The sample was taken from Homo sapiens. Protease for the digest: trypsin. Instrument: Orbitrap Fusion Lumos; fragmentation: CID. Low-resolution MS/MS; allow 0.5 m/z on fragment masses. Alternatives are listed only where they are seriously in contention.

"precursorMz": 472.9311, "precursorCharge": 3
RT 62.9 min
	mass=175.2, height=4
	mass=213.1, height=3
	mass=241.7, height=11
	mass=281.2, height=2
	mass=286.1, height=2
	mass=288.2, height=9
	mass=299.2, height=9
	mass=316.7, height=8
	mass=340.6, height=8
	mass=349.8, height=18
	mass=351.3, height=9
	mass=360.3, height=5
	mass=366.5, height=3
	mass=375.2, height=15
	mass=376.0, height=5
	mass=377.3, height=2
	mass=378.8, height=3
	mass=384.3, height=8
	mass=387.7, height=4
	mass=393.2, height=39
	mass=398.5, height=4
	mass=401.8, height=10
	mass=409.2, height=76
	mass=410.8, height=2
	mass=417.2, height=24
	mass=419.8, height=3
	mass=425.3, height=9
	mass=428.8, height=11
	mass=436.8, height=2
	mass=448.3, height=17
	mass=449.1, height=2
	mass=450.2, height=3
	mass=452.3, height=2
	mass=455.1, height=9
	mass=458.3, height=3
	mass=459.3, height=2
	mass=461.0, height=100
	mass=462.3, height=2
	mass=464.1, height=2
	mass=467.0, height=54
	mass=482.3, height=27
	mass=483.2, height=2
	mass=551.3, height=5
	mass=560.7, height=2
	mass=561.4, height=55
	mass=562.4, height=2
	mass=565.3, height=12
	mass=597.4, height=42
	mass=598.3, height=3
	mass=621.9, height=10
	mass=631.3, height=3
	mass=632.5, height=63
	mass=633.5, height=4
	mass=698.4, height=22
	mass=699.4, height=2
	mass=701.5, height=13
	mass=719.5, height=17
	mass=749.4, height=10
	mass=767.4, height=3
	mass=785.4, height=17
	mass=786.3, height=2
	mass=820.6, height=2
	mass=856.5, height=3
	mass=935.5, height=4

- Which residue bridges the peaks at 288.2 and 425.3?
  The difference is 137.1, which corresponds to histidine (H), residue mass 137.1.

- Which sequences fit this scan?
  1. (+229.16)-FALASTDGHLR	0.99

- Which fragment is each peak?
  175.2 is y1; 213.1 is y3++; 241.7 is y4++; 288.2 is y2; 299.2 is y5++; 349.8 is y6++; 351.3 is b5-H2O++; 360.3 is b5++; 377.3 is b1; 384.3 is y7-H2O++; 393.2 is y7++; 401.8 is b6-H2O++; 410.8 is b6++; 425.3 is y3; 428.8 is y8++; 448.3 is b2; 449.1 is b2 13C; 467.0 is precursor-H2O+++; 482.3 is y4; 483.2 is y4 13C; 561.4 is b3; 562.4 is b3 13C; 565.3 is b9++; 597.4 is y5; 598.3 is y5 13C; 621.9 is b10++; 632.5 is b4; 633.5 is b4 13C; 698.4 is y6; 699.4 is y6 13C; 701.5 is b5-H2O; 719.5 is b5; 767.4 is y7-H2O; 785.4 is y7; 786.3 is y7 13C; 820.6 is b6; 856.5 is y8; 935.5 is b7

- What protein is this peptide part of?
  WD repeat-containing protein 43 (WDR43, Q15061), residues 29 to 39.

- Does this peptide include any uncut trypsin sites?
  It has none.